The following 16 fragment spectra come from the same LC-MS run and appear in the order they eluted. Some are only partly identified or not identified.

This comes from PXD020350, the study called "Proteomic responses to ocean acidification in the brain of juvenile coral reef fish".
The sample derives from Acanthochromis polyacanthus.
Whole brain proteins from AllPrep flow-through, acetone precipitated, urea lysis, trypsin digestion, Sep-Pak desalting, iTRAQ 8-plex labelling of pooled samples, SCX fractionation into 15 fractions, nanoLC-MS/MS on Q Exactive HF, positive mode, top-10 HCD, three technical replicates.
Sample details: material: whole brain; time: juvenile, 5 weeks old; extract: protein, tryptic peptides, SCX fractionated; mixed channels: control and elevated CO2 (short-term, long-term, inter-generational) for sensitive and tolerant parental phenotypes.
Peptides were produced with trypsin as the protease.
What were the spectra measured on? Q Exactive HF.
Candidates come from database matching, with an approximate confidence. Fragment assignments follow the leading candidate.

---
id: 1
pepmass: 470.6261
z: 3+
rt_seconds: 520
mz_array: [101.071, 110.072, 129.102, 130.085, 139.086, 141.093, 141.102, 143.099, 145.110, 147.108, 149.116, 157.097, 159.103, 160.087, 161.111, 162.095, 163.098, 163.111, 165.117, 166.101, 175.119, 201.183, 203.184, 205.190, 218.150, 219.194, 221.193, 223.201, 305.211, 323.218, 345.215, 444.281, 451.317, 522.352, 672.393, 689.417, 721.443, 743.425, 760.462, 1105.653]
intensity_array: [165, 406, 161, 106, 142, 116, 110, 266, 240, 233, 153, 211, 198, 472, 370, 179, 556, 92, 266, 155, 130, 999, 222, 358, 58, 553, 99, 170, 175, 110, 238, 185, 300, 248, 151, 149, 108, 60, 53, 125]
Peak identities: y1 +K[+304.2054] at 451.317, y2 +A at 522.352, y4 +AQ at 721.443, b3 +[+304.2054]-RLD at 689.417, b3++ at 345.215, b4 +A at 760.462, b3-NH3 at 672.393, b4-NH3 at 743.425, Q immonium at 101.071, tag ion at 305.211
Match: [+304.2054]-RLDAQAK[+304.2054]
Est. probability: 90%
Also possible: none

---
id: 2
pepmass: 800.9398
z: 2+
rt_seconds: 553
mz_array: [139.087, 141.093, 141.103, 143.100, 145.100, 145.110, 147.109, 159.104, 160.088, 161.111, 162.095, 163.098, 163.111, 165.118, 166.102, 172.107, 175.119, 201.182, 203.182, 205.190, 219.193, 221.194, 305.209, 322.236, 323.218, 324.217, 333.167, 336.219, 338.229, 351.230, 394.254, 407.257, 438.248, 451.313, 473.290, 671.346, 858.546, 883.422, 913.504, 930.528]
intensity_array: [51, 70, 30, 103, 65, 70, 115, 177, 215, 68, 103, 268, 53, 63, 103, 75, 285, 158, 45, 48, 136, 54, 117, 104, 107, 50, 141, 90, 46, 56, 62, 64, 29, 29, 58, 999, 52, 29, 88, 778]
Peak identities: y1 +R at 175.119, y6 at 671.346, y8 +PD at 883.422, b6 at 930.528, b6-NH3 at 913.504
Match: [+304.2054]-SAVRPDPAAQER
Est. probability: 90%
Also possible: none

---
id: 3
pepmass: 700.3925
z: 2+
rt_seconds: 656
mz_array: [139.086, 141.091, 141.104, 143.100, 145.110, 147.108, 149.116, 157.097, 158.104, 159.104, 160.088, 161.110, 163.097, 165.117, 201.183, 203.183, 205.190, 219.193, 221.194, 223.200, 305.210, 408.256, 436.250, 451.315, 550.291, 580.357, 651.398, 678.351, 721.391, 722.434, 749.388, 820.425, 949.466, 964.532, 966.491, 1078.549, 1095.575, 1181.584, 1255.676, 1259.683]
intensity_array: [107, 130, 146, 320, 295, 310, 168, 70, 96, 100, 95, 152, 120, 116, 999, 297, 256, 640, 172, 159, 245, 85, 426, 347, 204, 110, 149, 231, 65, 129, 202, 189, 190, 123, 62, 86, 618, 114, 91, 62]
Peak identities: y1 +K[+304.2054] at 451.315, y2 +E at 580.357, y3 +A at 651.398, y4 +A at 722.434, y6 +NQ at 964.532, b1 +[+304.2054]-M at 436.250, b2 +N at 550.291, b3 +Q at 678.351, b4 +A at 749.388, b5 +A at 820.425, b6 +E at 949.466, a1 at 408.256, a4 at 721.391, tag ion at 305.210
Match: [+304.2054]-MNQAAEK[+304.2054]
Est. probability: 99%
Also possible: none

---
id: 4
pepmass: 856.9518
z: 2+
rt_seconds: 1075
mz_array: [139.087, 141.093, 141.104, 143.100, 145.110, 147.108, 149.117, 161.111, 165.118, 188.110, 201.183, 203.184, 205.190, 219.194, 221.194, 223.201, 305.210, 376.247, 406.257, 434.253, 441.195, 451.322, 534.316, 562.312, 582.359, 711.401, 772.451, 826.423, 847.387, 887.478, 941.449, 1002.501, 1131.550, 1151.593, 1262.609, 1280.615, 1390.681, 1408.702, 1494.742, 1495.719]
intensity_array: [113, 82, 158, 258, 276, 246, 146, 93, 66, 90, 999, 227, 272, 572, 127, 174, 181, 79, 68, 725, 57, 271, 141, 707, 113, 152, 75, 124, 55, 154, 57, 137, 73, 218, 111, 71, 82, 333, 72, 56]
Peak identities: y1 +K[+304.2054] at 451.322, y2 +M at 582.359, y3 +E at 711.401, y4 +D at 826.423, y5 +D at 941.449, y7 +PL at 1151.593, b1 +[+304.2054]-E at 434.253, b2 +Q at 562.312, b4 +PL at 772.451, b5 +D at 887.478, b6 +D at 1002.501, b7 +E at 1131.550, b8 +M at 1262.609, a1 at 406.257, a2 at 534.316, internal PLDD at 441.195, tag ion at 305.210
Match: [+304.2054]-EQPLDDEMK[+304.2054]
Est. probability: 99%
Also possible: none

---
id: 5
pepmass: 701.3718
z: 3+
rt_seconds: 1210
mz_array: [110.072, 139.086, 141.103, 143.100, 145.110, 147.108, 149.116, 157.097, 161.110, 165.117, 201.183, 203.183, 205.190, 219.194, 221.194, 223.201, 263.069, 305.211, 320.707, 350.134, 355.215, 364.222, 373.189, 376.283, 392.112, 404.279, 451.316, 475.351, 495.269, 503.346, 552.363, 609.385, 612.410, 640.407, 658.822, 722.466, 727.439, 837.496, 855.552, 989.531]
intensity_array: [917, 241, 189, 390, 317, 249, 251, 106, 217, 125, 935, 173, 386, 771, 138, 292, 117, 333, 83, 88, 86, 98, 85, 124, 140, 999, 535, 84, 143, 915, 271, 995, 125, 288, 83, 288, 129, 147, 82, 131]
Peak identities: y1 +K[+304.2054] at 451.316, y2 +T at 552.363, y3 +G at 609.385, y4 +I at 722.466, y5 +D at 837.496, b1 +[+304.2054]-V at 404.279, b2 +V at 503.346, b3 +H at 640.407, b3++ at 320.707, b4 +S at 727.439, b4++ at 364.222, b6 +FD at 989.531, b6++ at 495.269, b4-H2O++ at 355.215, a1 at 376.283, a2 at 475.351, a3 at 612.410, internal DM[+15.9949] at 263.069, internal SFD at 350.134, internal DM[+15.9949]E at 392.112, H immonium at 110.072, tag ion at 305.211
Match: [+304.2054]-VVHSFDM[+15.9949]EDIGTK[+304.2054]
Est. probability: 99%
Also possible: none

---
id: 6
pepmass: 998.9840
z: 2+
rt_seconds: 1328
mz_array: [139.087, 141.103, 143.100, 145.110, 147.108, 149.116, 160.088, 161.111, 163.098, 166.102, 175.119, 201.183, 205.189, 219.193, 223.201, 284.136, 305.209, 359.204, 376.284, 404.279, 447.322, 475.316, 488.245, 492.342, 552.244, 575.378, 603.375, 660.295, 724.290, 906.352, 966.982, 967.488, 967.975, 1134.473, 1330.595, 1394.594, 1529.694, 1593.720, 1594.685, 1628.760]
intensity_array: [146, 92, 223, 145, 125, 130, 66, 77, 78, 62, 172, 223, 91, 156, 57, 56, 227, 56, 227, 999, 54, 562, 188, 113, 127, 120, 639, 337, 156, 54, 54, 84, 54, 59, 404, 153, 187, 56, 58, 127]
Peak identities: y1 +R at 175.119, y4 +EM[+15.9949]T at 552.244, y6 +GD at 724.290, y12 at 1394.594, b1 +[+304.2054]-V at 404.279, b2 +A at 475.316, b3 +Q at 603.375, y3-CH4SO at 359.204, y4-CH4SO at 488.245, y6-CH4SO at 660.295, y10-CH4SO at 1134.473, y12-CH4SO at 1330.595, y14-CH4SO at 1529.694, a1 at 376.284, a2 at 447.322, a3 at 575.378, parent-CH4SO++ at 966.982, tag ion at 305.209, parent-CH4SO++ iso1 at 967.488
Match: [+304.2054]-VAQPVVEMDGDEM[+15.9949]TR
Est. probability: 90%
Also possible: none

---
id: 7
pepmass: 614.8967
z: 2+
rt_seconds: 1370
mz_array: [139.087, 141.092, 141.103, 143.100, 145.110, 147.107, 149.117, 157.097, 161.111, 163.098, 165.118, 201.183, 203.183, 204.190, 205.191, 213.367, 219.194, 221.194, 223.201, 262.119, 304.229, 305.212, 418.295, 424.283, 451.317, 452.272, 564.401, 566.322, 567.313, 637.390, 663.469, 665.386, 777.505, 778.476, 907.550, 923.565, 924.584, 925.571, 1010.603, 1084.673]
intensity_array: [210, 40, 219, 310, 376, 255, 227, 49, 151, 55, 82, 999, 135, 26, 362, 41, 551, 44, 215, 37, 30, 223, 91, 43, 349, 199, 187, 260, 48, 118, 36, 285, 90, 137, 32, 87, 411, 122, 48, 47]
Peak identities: y1 +K[+304.2054] at 451.317, y2 +L at 564.401, y3 +V at 663.469, b5 at 566.322, b6 +V at 665.386, b7 +L at 778.476, a6 at 637.390, tag ion at 305.212
Match: [+42.0106]-EALLPVLK[+304.2054]
Est. probability: 85%
Also possible: none

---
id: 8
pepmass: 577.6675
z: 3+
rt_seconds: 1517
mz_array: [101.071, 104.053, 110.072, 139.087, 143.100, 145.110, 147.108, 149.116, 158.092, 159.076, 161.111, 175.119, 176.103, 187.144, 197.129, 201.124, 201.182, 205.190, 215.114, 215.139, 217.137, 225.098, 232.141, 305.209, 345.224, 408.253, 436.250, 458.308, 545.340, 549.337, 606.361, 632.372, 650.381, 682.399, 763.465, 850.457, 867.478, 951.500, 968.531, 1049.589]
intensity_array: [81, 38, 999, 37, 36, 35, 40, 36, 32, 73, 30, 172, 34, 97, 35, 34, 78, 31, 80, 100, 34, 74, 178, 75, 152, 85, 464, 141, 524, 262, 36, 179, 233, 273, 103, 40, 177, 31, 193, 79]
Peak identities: y1 +R at 175.119, y2 +G at 232.141, y3 +I at 345.224, y4 +I at 458.308, y5 +S at 545.340, y6 +H at 682.399, y8 +GQ at 867.478, y9 +T at 968.531, b1 +[+304.2054]-M at 436.250, b2 +L at 549.337, b3 +T at 650.381, b4 +L at 763.465, b7 +TGQ at 1049.589, y1-NH3 at 158.092, y2-NH3 at 215.114, y8-NH3 at 850.457, y9-NH3 at 951.500, b3-H2O at 632.372, a1 at 408.253, internal TG at 159.076, internal LT-CO at 187.144, internal LT-H2O at 197.129, internal SI at 201.124, internal LT at 215.139, internal HS at 225.098, Q immonium at 101.071, M immonium at 104.053, H immonium at 110.072
Match: [+304.2054]-MLTLTGQHSIIGR
Est. probability: 99%
Also possible: none

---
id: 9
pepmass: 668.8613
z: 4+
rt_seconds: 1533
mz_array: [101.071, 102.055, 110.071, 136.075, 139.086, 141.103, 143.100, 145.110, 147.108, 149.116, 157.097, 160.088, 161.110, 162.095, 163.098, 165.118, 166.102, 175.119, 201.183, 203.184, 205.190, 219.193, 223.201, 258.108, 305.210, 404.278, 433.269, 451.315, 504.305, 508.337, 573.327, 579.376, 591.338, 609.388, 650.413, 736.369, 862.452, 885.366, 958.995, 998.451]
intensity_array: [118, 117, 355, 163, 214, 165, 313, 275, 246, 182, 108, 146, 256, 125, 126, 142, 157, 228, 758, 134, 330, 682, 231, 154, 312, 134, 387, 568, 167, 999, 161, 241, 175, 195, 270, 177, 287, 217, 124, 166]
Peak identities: y1 +K[+304.2054] at 451.315, y2 +G at 508.337, y3 +T at 609.388, b1 +[+304.2054]-Q at 433.269, b2 +A at 504.305, b3 +S at 591.338, b6 +VGD at 862.452, b16++ at 958.995, b3-H2O at 573.327, Q immonium at 101.071, tag ion at 305.210
Match: [+304.2054]-QASVGDVNTARPGMLDFTGK[+304.2054]
Est. probability: 90%
Also possible: none

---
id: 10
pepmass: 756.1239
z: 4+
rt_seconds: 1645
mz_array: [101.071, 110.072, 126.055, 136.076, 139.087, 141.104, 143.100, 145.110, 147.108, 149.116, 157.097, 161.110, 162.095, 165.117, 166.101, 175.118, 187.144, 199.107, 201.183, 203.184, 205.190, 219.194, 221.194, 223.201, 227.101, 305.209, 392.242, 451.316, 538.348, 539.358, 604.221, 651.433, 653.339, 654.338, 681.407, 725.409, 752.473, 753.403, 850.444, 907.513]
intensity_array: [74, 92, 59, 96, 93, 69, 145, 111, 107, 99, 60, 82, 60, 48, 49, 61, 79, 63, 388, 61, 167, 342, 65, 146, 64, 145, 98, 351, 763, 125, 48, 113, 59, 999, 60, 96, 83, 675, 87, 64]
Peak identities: y1 +K[+304.2054] at 451.316, y2 +S at 538.348, y3 +I at 651.433, y4 +T at 752.473, b1 +[+304.2054]-S at 392.242, b3 +FD at 654.338, b4 +V at 753.403, a4 at 725.409, Q immonium at 101.071, H immonium at 110.072, Y immonium at 136.076, tag ion at 305.209
Match: [+304.2054]-SFDVPPPSM[+15.9949]DEGHDFYQTISK[+304.2054]
Est. probability: 90%
Also possible: none

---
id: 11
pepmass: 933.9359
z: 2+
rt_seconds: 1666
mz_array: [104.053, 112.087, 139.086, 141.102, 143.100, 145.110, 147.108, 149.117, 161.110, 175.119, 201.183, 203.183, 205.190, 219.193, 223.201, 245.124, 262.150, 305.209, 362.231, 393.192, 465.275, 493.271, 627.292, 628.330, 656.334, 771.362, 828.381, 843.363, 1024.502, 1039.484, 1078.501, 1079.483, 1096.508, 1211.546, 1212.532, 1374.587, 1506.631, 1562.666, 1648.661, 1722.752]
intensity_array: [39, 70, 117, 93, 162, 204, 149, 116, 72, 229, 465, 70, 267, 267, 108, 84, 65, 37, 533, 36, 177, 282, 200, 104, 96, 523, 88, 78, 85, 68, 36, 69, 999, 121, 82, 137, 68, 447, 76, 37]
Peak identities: y1 +R at 175.119, y2 +S at 262.150, y3 +M at 393.192, y5 +FS at 627.292, y7 +SE at 843.363, y9 +PV at 1039.484, y10 +G at 1096.508, y11 +D at 1211.546, y12 +Y at 1374.587, b1 +[+304.2054]-G at 362.231, b2 +M at 493.271, b3 +Y at 656.334, b4 +D at 771.362, b5 +G at 828.381, b7 +PV at 1024.502, y2-NH3 at 245.124, y10-H2O at 1078.501, y10-NH3 at 1079.483, a2 at 465.275, M immonium at 104.053, R-NH3 immonium at 112.087, tag ion at 305.209
Match: [+304.2054]-GMYDGPVSEFSMSR
Est. probability: 99%
Also possible: none

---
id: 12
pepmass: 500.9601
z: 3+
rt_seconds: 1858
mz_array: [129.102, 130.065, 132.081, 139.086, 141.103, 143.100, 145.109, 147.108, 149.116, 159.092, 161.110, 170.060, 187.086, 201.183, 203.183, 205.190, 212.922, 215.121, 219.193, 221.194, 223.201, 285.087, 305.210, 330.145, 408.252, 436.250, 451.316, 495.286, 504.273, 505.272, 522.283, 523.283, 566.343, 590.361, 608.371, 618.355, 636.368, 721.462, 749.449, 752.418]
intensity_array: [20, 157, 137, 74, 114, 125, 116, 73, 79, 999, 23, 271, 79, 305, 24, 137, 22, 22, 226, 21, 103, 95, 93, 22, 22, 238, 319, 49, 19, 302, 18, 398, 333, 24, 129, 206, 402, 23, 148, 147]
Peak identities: y1 +K[+304.2054] at 451.316, y2 +D at 566.343, y3 +W at 752.418, b1 +[+304.2054]-M at 436.250, b2 +S at 523.283, b3 +I at 636.368, b4 +I at 749.449, b2-H2O at 505.272, b3-H2O at 618.355, a1 at 408.252, a3 at 608.371, parent-NH3+++ at 495.286, W immonium at 159.092, tag ion at 305.210
Match: [+304.2054]-MSIIWDK[+304.2054]
Est. probability: 50%
Also possible: [+304.2054]-MSLIWDK[+304.2054], 50%
The I/L forms fit the peaks equally well.

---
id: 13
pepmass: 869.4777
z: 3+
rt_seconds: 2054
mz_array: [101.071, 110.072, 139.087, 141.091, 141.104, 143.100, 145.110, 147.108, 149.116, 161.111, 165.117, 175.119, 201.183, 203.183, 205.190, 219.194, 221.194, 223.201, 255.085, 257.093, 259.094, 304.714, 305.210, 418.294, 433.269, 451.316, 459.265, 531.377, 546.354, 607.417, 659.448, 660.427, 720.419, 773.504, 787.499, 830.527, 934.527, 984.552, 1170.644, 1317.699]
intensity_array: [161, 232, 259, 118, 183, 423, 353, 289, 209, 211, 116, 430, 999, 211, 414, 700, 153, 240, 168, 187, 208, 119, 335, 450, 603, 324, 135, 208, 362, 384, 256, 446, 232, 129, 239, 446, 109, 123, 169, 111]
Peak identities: y1 +R at 175.119, y2 +K[+304.2054] at 607.417, y5 +DFD at 984.552, y7 +SV at 1170.644, y8 +F at 1317.699, b1 +[+304.2054]-Q at 433.269, b2 +L at 546.354, b3 +L at 659.448, b4 +Q at 787.499, b5 +M[+15.9949] at 934.527, Q immonium at 101.071, tag ion at 305.210
Match: [+304.2054]-QLLQM[+15.9949]VQQFSVDFDK[+304.2054]R
Est. probability: 99%
Also possible: none

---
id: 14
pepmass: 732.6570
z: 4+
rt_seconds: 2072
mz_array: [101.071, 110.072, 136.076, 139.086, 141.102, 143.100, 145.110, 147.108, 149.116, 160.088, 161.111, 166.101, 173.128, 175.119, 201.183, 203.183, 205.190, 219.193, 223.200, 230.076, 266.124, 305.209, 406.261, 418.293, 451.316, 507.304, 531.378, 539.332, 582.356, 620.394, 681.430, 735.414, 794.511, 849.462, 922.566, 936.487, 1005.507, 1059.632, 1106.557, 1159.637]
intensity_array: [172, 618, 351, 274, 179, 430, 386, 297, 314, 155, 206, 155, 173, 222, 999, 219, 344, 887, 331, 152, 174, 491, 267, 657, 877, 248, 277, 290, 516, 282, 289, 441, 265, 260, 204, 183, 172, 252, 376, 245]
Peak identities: y1 +K[+304.2054] at 451.316, y2 +M at 582.356, y3 +V at 681.430, y4 +L at 794.511, y5 +Q at 922.566, y6 +H at 1059.632, b1 +[+304.2054]-T at 406.261, b2 +T at 507.304, b3 +L at 620.394, b4 +D at 735.414, b5 +N at 849.462, b6 +S at 936.487, b7-H2O at 1005.507, b8-H2O at 1106.557, internal DN at 230.076, internal HQ at 266.124, Q immonium at 101.071, H immonium at 110.072, Y immonium at 136.076
Match: [+304.2054]-TTLDNSSTVQYAGLIHQLVMK[+304.2054]
Est. probability: 99%
Also possible: none

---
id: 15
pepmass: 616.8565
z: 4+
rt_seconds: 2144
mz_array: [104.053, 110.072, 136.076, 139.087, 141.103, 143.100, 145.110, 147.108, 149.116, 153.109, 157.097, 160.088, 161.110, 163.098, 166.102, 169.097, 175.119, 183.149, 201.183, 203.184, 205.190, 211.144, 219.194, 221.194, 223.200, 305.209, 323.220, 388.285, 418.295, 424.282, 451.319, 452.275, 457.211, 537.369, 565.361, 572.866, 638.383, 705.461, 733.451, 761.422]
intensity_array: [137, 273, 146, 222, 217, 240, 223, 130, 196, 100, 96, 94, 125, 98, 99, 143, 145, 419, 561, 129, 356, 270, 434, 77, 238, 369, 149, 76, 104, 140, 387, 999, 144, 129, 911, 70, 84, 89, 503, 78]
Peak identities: y1 +K[+304.2054] at 451.319, y4++ +FNK[+304.2054] at 572.866, y5++ +M at 638.383, y7++ +MD at 761.422, b1 +[+304.2054]-F at 452.275, b2 +I at 565.361, b4 +PA at 733.451, a1 at 424.282, a2 at 537.369, a4 at 705.461, internal PLMD at 457.211, M immonium at 104.053, tag ion at 305.209
Match: [+304.2054]-FIPAPLMDMFNK[+304.2054]K[+304.2054]
Est. probability: 90%
Also possible: none

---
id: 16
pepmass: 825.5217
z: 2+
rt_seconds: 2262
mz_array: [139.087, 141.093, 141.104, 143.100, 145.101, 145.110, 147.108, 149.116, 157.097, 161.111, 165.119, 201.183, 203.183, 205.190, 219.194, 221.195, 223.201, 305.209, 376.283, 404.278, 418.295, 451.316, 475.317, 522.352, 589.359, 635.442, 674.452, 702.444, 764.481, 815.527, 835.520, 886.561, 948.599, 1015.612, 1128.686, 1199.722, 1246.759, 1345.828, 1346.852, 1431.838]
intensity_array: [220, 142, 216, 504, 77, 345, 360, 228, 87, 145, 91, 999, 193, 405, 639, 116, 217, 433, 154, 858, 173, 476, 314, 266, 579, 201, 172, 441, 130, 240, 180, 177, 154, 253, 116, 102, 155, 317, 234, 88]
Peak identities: y1 +K[+304.2054] at 451.316, y2 +A at 522.352, y3 +L at 635.442, y4 +E at 764.481, y5 +A at 835.520, y6 +I at 948.599, y9 +ANI at 1246.759, b1 +[+304.2054]-V at 404.278, b2 +A at 475.317, b3 +N at 589.359, b4 +I at 702.444, b5 +I at 815.527, b6 +A at 886.561, b7 +E at 1015.612, b8 +L at 1128.686, b9 +A at 1199.722, a1 at 376.283, a4 at 674.452, tag ion at 305.209
Match: [+304.2054]-VANIIAELAK[+304.2054]
Est. probability: 99%
Also possible: none